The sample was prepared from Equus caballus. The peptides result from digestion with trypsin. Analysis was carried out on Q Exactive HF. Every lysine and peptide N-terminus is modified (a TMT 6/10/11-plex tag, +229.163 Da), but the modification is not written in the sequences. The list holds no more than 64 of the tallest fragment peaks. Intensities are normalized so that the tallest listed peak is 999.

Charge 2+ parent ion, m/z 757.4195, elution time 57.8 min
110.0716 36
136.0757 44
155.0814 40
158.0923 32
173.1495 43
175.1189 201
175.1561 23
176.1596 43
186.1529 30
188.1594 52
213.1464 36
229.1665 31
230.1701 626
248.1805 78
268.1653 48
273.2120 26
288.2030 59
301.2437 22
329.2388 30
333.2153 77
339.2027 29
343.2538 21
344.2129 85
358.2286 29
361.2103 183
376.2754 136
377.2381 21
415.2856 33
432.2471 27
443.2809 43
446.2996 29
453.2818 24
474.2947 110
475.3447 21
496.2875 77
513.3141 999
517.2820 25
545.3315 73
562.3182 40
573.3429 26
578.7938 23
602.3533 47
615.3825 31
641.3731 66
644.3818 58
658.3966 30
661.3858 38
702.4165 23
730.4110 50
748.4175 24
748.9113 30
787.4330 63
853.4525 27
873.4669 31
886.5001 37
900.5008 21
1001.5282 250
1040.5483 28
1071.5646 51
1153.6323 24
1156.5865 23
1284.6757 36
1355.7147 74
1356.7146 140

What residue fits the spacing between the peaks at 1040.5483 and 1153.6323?
The observed gap, 113.0840, agrees with the residue mass of leucine or isoleucine (L/I), 113.0841.

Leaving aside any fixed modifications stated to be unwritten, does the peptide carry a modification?
No modifications to list.

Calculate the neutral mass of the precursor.
Taking the proton mass 1.00728 off the m/z and then multiplying by 2 gives 1512.824 Da.

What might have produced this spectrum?
MLAGQGVDPGLAR 0.99

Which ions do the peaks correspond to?
513.3141 → y5
230.1701 → whole tag
1001.5282 → b8
175.1189 → y1
361.2103 → b1
474.2947 → b2
333.2153 → a1
496.2875 → y5-NH3
545.3315 → b3
787.4330 → b6
730.4110 → b5
268.1653 → int. PGL
602.3533 → b4
155.0814 → int. PG
886.5001 → b7
158.0923 → y1-NH3
748.9113 → precursor-NH3²⁺
446.2996 → a2
339.2027 → int. PGLA
1040.5483 → y11
1153.6323 → y12
748.4175 → precursor-H2O²⁺
702.4165 → a5

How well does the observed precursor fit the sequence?
Calculated m/z: 757.4215; error: -2.7 ppm.

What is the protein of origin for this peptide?
Thymidine phosphorylase (TYMP, A0A9L0T2D6), residues 349 to 361.

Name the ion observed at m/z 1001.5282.
What appears at m/z 1001.5282 is b8, namely the first 8 residues (MLAGQGVD), charge 1+.

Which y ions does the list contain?
y1, y5, y11 and y12.